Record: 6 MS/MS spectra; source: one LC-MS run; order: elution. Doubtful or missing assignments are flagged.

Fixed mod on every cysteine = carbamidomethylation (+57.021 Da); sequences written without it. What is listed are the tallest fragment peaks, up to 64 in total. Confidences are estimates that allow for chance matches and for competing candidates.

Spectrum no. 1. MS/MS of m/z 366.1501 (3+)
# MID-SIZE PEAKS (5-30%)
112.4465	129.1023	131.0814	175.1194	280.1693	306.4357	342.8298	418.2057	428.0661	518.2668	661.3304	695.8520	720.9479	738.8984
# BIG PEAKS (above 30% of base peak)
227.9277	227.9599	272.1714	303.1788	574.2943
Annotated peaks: -
Suggested sequence: none found
Observed mass: 1095.428 Da

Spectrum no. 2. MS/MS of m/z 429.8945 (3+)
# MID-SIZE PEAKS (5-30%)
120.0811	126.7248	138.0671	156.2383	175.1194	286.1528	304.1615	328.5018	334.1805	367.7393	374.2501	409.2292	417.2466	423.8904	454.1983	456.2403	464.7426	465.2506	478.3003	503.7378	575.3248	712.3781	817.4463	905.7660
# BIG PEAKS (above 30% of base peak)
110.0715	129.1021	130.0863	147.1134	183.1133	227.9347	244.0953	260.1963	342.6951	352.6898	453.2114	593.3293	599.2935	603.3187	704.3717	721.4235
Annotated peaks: -
Suggested sequence: not identified
Observed mass: 1286.662 Da
A peptide near this m/z would explain some peaks: HKDAFLK, charge 2, m/z 429.75; its peaks: y(1) 147.1134, y(2) 260.1963, y(4) 478.3003, y(5) 593.3293, b(5) 599.2935, b(6) 712.3781, y(6) 721.4235

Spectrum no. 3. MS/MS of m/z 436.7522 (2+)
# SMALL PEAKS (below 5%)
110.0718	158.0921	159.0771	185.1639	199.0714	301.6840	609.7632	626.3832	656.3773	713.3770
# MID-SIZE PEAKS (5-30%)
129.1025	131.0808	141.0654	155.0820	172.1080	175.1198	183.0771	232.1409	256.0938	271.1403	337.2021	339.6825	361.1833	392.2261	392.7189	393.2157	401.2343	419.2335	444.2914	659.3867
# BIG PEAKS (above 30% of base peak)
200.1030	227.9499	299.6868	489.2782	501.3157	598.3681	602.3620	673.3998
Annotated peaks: -
Suggested sequence: unknown
Observed mass: 871.490 Da

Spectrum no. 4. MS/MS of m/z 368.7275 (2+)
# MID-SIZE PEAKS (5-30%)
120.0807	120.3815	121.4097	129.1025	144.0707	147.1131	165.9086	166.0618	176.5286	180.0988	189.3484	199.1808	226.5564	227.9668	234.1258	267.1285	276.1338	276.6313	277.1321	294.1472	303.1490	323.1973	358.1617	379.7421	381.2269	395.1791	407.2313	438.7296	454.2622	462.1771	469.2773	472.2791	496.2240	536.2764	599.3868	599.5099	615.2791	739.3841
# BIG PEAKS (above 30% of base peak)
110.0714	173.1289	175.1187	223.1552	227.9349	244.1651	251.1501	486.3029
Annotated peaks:
147.1131 → y(1)
486.3029 → y(5)
599.3868 → y(6)
251.1501 → b(2)
129.1025 → y(1)-H2O
469.2773 → y(5)-NH3
223.1552 → a(2)
110.0714 → immonium H
Suggested sequence: HLPGKGK (confidence 25%); or none of these (confidence 75%)
Observed mass: 735.440 Da

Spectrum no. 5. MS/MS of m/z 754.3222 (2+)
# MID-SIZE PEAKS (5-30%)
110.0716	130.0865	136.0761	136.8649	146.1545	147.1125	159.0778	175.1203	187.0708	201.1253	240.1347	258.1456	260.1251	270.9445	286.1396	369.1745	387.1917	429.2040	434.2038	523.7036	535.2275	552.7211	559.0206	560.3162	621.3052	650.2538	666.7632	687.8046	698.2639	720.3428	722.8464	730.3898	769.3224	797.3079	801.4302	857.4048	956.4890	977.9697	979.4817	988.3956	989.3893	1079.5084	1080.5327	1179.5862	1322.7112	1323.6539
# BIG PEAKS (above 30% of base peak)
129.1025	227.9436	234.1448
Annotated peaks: -
Suggested sequence: no confident match
Observed mass: 1506.630 Da

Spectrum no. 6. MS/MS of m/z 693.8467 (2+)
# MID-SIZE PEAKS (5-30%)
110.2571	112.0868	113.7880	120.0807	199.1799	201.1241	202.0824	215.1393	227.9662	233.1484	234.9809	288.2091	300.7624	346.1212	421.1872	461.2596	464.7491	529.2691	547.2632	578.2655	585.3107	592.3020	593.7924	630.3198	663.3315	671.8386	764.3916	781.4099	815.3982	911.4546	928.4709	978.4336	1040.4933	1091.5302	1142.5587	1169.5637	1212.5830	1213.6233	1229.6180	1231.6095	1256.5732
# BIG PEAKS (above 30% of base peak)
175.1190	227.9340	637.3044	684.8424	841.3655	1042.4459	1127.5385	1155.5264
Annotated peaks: -
Suggested sequence: no peptide assigned
Observed mass: 1385.679 Da

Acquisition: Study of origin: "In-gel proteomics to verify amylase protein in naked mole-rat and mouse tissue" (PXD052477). The study's record names Mus musculus and Heterocephalus glaber. The study asks how naked mole-rat hearts handle glycogen under anoxia and whether amylase protein is present in naked mole-rat and mouse organs. Heart, liver and brain homogenates from both species were separated by SDS-PAGE, and bands in the expected amylase size ranges were excised and analysed by proteomics to verify amylase. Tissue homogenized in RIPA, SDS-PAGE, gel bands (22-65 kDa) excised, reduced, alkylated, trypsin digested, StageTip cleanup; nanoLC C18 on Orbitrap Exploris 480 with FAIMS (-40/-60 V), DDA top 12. Recorded for this sample: extract: in-gel tryptic digest. The peptides come from proteins digested with trypsin. MS2 spectra: HCD, acquired on Orbitrap Exploris 480.